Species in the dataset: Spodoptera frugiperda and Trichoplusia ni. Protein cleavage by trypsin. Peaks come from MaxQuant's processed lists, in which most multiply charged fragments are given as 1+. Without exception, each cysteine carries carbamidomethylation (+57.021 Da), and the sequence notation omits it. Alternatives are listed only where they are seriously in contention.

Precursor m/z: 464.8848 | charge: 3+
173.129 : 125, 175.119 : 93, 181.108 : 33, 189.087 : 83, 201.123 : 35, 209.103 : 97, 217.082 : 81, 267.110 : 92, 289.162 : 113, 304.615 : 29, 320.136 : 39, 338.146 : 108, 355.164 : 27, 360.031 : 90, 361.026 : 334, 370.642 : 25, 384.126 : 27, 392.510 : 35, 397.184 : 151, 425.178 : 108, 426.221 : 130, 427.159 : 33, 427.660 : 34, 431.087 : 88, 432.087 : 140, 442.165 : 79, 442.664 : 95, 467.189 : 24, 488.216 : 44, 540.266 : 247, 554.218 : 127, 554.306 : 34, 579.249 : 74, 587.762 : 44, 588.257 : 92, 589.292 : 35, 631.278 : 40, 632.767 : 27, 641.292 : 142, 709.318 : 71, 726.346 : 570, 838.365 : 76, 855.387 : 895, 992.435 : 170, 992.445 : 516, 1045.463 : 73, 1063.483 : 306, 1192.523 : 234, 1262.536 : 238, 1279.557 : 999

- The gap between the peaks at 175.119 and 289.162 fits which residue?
  Between the peaks lies a gap of 114.043, matching asparagine (N), for which the residue mass is 114.043.

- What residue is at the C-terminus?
  R, that is, arginine.

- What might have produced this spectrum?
  LSEAHEWNHNR (firm, 99%)

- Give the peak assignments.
  - a2, 173.129
- y1, 175.119
- int(AH-CO), 181.108
- int(SE-CO), 189.087
- b2, 201.123
- int(AH), 209.103
- int(SE), 217.082
- int(HE), 267.110
- y2, 289.162
- int(EAH-H2O), 320.136
- int(EAH), 338.146
- y5-NH3 2+, 355.164
- int(SEAH), 425.178
- y3, 426.221
- int(EAHE), 467.189
- y7-NH3 2+, 488.216
- y4, 540.266
- y9-H2O 2+, 587.762
- y9-NH3 2+, 588.257
- y10-H2O 2+, 631.278
- y5-NH3, 709.318
- y5, 726.346
- y6-NH3, 838.365
- y6, 855.387
- y7, 992.445
- y8-H2O, 1045.463
- y8, 1063.483
- y9, 1192.523
- y10-NH3, 1262.536
- y10, 1279.557

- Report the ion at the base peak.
  Ion y10 is the peak at m/z 1279.557: the last 10 residues (SEAHEWNHNR), charge 1+.

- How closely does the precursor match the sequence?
  Error in ppm: -0.4 (calculated m/z 464.8850).

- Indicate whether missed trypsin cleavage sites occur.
  No site was missed.